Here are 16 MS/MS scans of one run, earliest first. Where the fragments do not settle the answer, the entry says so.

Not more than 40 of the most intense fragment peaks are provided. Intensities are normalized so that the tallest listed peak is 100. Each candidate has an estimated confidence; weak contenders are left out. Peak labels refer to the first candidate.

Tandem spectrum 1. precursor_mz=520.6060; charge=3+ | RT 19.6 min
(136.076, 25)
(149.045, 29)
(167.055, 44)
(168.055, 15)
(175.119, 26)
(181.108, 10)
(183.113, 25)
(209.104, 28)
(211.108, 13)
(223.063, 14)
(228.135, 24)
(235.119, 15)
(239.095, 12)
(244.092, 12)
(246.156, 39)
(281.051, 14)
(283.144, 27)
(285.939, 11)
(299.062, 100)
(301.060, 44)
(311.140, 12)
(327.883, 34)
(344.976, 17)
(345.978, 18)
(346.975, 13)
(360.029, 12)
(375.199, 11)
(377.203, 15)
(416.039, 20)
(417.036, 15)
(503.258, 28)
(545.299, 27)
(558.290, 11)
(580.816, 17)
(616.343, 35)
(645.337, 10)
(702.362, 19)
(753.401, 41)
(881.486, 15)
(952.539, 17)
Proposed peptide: unassigned

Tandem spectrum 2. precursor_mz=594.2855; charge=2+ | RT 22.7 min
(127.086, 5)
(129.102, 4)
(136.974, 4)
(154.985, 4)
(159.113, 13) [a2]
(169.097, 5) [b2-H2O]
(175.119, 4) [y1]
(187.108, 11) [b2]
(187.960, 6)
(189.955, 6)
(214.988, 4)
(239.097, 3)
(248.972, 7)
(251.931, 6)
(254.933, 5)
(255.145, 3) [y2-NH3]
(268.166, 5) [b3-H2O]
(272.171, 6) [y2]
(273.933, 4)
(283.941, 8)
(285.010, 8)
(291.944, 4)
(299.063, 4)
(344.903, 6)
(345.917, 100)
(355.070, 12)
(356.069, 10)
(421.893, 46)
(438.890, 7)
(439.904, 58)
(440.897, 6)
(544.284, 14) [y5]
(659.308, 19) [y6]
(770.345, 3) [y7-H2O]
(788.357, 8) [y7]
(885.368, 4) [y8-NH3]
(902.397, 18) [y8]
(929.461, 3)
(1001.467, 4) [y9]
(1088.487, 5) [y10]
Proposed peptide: VSVNEN(+0.98)GNTPR - very strong, 99%

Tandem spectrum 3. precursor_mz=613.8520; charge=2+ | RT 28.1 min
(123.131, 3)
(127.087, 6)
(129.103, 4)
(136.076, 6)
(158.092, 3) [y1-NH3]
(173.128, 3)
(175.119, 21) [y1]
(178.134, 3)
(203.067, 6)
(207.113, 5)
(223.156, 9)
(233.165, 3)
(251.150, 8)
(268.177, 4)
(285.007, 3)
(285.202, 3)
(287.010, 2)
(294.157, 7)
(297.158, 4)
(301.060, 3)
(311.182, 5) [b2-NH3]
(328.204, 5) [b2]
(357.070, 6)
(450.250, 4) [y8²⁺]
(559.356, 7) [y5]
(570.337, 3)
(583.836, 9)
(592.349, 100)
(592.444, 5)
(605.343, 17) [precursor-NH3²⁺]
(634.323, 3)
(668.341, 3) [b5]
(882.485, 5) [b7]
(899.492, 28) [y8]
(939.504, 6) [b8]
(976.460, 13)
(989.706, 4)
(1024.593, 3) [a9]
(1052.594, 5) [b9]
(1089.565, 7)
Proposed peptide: K(+43.01)RPNETLGIR - strong, 90%

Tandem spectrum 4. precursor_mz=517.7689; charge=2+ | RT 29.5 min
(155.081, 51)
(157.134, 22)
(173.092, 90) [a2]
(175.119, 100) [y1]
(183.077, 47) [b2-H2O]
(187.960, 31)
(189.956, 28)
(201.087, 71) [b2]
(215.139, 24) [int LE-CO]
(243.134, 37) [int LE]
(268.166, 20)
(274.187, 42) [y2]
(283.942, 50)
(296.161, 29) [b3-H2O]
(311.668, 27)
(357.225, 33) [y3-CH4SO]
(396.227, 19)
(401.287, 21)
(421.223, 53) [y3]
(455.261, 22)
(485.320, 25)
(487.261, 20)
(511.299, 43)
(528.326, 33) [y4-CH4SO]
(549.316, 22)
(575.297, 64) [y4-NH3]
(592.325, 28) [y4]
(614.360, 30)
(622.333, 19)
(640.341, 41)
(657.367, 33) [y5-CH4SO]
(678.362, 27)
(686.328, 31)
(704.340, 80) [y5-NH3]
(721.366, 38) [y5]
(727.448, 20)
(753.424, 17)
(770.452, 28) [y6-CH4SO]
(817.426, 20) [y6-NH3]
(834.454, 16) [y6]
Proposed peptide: EALEK(+43.01)M(+15.99)VR - strong, 90%

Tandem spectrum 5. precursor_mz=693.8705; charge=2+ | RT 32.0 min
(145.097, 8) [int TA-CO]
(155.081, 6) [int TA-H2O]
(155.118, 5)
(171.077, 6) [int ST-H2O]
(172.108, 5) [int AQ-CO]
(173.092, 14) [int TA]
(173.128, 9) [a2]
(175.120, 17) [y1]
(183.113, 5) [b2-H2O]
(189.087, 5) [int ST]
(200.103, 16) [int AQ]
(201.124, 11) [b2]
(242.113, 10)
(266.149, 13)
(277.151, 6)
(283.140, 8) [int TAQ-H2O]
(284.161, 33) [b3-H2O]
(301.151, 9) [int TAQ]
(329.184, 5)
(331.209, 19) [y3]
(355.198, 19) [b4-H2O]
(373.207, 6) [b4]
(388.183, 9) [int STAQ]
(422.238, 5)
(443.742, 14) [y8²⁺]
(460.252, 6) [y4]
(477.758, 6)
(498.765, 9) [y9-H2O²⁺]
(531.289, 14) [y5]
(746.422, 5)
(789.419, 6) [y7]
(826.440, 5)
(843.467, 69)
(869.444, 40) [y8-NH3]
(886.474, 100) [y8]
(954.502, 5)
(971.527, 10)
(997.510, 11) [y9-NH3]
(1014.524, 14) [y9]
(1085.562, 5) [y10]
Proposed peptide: LSTAQPSK(+43.01)AEGVR - strong, 90%

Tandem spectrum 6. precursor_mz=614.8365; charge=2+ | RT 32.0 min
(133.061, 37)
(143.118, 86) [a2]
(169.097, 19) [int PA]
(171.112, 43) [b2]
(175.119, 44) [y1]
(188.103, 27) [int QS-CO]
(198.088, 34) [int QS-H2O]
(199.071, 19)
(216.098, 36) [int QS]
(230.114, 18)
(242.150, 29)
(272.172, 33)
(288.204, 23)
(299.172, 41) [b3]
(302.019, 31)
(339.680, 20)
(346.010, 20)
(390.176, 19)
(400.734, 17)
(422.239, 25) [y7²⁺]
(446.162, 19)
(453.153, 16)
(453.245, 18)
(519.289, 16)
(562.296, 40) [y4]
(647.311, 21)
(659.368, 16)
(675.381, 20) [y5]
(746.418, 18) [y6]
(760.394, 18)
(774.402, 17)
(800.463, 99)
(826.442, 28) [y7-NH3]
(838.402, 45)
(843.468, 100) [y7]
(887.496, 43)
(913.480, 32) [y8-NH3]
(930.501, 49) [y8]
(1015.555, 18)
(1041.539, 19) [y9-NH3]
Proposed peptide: AVQSPAISK(+43.01)ER - strong, 90%

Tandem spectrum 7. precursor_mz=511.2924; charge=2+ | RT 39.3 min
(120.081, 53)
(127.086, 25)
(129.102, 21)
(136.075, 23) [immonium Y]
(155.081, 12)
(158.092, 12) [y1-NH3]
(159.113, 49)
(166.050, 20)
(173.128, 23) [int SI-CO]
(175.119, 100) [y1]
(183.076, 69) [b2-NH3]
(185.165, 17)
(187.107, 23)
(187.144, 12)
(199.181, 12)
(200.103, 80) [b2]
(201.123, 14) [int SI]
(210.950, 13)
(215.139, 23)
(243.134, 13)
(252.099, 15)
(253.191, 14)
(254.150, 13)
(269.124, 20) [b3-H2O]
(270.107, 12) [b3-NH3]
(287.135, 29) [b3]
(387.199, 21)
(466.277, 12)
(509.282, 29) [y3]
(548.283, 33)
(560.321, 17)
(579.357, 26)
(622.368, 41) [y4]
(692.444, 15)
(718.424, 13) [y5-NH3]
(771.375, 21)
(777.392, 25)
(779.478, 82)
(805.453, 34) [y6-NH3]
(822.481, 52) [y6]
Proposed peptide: AQSILYK(+43.01)R - strong, 85%

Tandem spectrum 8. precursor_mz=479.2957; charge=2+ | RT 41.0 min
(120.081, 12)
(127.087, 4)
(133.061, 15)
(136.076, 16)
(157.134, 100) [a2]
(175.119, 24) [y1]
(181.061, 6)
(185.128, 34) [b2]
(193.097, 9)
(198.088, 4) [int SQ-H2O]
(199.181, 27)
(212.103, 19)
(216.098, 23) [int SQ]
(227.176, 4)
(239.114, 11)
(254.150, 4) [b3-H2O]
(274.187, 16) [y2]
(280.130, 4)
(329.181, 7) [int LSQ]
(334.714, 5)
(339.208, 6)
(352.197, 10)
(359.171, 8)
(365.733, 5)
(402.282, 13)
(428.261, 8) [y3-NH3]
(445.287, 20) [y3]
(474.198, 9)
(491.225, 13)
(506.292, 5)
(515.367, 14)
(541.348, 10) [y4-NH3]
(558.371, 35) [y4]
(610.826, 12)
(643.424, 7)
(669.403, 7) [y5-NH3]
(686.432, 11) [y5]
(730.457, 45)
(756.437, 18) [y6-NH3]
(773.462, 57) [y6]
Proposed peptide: ALSQLK(+43.01)VR - strong, 90%

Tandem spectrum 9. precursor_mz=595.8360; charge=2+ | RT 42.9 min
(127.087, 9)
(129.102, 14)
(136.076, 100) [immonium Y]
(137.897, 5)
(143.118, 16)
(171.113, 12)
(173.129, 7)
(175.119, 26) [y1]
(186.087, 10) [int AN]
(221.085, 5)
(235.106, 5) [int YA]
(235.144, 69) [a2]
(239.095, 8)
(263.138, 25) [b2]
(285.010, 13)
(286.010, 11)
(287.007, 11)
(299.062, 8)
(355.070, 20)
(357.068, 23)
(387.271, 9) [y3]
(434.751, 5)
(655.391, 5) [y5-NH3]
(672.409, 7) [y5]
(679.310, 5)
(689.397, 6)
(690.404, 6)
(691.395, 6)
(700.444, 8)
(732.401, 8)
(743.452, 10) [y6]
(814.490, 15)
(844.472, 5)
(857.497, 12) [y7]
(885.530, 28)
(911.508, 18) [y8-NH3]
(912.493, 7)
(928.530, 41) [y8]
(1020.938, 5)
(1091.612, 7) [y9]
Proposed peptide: VYANANK(+43.01)VLR - strong, 90%

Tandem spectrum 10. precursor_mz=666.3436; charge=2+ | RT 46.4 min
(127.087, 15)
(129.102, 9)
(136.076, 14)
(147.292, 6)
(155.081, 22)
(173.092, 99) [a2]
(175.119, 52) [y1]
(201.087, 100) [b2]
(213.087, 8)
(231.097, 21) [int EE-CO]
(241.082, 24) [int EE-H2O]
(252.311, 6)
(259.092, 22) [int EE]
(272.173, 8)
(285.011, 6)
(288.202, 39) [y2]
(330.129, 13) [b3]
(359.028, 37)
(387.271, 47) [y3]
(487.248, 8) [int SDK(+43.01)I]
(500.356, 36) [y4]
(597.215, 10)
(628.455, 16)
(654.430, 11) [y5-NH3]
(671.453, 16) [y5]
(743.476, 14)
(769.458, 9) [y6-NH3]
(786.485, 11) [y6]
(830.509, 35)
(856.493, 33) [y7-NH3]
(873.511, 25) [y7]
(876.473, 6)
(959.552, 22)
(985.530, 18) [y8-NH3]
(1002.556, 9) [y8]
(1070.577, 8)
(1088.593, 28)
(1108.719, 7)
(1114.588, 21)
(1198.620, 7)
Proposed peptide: AEEESDK(+43.01)IVIR - strong, 90%

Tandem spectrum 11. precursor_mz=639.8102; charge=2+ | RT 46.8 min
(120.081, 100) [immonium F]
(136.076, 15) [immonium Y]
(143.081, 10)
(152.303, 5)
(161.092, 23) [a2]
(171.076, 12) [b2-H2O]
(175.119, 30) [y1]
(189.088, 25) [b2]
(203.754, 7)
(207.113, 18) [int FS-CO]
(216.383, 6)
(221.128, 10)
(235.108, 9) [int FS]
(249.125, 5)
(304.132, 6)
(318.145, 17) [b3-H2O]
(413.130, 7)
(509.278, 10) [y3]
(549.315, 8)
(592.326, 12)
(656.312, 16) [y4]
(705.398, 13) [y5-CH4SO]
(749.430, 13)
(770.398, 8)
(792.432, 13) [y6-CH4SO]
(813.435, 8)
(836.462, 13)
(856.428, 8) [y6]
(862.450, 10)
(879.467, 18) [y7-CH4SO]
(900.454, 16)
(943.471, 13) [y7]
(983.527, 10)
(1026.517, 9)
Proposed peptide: STFSSIM(+15.99)YK(+43.01)R - strong, 90%

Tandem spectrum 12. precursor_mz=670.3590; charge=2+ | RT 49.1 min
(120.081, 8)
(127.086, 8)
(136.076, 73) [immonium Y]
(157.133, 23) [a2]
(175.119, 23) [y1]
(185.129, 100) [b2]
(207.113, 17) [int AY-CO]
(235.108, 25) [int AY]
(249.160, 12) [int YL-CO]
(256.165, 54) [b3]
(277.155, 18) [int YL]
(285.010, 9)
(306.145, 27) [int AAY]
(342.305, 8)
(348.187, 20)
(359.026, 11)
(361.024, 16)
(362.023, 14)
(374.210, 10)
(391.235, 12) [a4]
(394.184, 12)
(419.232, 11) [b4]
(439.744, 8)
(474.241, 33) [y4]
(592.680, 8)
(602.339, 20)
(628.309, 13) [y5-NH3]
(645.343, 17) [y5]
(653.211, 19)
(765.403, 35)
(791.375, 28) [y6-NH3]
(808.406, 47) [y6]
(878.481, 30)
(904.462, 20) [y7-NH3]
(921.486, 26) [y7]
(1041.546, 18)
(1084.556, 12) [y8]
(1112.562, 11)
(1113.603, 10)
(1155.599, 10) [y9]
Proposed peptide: IAAYLYK(+43.01)ANNR - strong, 90%

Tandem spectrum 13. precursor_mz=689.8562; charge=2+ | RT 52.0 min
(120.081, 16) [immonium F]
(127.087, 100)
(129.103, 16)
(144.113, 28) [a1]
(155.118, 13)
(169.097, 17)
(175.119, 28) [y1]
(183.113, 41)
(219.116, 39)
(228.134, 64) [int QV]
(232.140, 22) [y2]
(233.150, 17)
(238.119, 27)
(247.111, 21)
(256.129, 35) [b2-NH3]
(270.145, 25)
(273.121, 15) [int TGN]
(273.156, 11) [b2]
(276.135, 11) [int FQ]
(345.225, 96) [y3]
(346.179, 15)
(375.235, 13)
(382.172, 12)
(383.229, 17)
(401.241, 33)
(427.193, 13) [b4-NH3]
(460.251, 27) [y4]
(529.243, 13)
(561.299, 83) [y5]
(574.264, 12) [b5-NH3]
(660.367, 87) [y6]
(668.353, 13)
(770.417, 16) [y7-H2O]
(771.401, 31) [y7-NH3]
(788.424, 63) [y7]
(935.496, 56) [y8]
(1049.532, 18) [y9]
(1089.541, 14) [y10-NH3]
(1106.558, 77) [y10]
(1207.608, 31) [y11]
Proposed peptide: K(+43.01)TGNFQVTDLGR - moderate, 80% / (+43.01)-KTGNFQVTDLGR - very weak, 10%
The site of the modification is ambiguous.

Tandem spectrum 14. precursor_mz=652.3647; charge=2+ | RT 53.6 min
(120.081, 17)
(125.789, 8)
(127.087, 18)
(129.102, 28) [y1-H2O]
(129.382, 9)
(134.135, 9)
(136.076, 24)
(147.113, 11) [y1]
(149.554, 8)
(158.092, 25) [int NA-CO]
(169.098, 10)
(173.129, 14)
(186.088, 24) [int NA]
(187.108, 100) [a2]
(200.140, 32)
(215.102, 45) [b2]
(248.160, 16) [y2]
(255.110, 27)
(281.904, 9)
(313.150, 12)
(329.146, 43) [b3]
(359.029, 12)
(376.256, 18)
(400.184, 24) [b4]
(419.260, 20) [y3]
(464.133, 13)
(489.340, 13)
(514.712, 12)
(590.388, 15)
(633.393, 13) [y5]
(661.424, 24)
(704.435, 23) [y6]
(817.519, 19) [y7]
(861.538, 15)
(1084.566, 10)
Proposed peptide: DVNASIATIK(+43.01)TK - weak, 55%

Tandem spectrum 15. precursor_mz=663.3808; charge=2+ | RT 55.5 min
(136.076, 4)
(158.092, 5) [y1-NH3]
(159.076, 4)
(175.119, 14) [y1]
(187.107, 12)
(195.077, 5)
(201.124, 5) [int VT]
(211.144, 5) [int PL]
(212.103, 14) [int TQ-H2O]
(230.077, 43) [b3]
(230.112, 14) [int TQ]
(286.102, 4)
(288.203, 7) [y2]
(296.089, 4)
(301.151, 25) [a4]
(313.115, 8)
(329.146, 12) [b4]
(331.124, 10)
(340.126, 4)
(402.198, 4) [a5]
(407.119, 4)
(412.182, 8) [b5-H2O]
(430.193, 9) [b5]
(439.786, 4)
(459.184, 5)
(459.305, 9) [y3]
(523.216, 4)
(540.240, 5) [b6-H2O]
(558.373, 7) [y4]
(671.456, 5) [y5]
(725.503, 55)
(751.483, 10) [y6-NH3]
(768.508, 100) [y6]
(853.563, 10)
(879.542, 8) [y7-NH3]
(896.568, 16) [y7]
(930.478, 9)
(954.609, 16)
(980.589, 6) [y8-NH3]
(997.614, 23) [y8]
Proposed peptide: GGDVTQPLVK(+43.01)IR - strong, 90%

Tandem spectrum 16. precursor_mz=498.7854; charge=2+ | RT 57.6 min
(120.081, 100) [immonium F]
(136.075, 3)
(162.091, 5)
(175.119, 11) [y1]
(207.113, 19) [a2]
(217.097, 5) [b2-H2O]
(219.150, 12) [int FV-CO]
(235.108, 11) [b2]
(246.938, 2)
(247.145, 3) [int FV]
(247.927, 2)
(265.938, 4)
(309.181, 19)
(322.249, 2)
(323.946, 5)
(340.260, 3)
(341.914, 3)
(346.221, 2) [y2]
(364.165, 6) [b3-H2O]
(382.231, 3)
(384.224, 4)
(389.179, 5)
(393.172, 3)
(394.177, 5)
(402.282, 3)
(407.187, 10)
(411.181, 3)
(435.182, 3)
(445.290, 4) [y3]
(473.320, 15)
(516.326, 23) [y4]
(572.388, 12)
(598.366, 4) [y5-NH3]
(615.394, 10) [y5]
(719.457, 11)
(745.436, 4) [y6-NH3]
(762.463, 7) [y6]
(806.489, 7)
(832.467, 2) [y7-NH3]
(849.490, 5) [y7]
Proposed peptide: FSFVAVK(+43.01)R - strong, 90%

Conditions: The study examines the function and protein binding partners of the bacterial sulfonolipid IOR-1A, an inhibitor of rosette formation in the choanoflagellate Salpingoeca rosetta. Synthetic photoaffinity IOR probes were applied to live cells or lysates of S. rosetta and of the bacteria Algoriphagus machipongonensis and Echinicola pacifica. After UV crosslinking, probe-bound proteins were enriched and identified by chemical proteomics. Proteins were cut into peptides with trypsin.